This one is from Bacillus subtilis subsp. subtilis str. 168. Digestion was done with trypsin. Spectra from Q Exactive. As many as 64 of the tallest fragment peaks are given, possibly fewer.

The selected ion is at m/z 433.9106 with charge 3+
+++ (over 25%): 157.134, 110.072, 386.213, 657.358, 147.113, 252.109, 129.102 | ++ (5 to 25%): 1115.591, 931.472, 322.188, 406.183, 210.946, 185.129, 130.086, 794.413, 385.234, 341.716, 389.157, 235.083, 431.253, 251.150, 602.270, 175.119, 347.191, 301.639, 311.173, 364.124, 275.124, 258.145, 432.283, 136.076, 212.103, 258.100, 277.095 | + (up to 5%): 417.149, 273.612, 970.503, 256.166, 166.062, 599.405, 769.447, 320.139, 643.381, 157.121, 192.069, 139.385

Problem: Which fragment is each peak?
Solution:
147.113,y1
347.191,y3
657.358,y6
794.413,y7
931.472,y8
1115.591,y10
185.129,b2
256.166,b3
322.188,b6²⁺
129.102,y1-H2O
130.086,y1-NH3
258.145,y2-H2O
157.134,a2
212.103,internal PN
251.150,internal IH
275.124,internal HH
311.173,internal PNV
110.072,Imm-H

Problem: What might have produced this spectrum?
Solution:
1) AIAIHHPNVAEK	99%

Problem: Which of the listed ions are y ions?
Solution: y1, y3, y6, y7, y8 and y10.

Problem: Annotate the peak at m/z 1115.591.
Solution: m/z 1115.591 is identified as y10, representing the last 10 residues (AIHHPNVAEK), charge 1+.

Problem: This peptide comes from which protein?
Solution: Protease 1 (P15636, Achromobacter lyticus), residues 349 to 360.